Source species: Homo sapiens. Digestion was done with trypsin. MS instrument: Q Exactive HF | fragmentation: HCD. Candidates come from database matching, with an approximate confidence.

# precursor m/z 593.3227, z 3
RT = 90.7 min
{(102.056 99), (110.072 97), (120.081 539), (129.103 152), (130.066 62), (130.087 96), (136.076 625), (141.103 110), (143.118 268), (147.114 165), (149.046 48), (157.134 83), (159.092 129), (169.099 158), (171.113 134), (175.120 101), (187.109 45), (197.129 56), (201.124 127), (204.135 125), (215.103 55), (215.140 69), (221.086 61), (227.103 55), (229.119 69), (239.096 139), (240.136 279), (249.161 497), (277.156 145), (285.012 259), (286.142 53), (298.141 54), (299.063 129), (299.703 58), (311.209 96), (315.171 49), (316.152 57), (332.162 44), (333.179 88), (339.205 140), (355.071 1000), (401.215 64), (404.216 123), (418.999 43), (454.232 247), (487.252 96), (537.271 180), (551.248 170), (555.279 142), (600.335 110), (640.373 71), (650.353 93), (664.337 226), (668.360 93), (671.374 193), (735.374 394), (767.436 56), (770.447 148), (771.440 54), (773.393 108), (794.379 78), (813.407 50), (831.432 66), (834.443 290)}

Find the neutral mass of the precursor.
M = (m/z − 1.00728) × 3 = 1776.946 Da.

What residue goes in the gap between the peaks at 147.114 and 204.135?
Gap: 57.021 | Match: glycine (G) | Residue mass: 57.021

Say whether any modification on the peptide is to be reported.
Affirmative: oxidation on M13.

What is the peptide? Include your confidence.
LYPAAVDTIVAIM(ox)AEGK
Posterior probability: 99%

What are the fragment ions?
immonium E = 102.056, y1-18 = 129.103, y1-17 = 130.087, immonium Y = 136.076, y1 = 147.114, y2-17 = 187.109, y2 = 204.135, internal PAA = 240.136, a2 = 249.161, b2 = 277.156, internal AVD = 286.142, y3-18 = 315.171, y3-17 = 316.152, internal YPA = 332.162, y3 = 333.179, internal PAAV = 339.205, y4 = 404.216, internal PAAVD = 454.232, y5-64 = 487.252, y5 = 551.248, internal PAAVDT = 555.279, y6-64 = 600.335, y6 = 664.337, y7-64 = 671.374, y7 = 735.374, y8-64 = 770.447, b8 = 831.432, y8 = 834.443

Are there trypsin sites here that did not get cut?
No, none.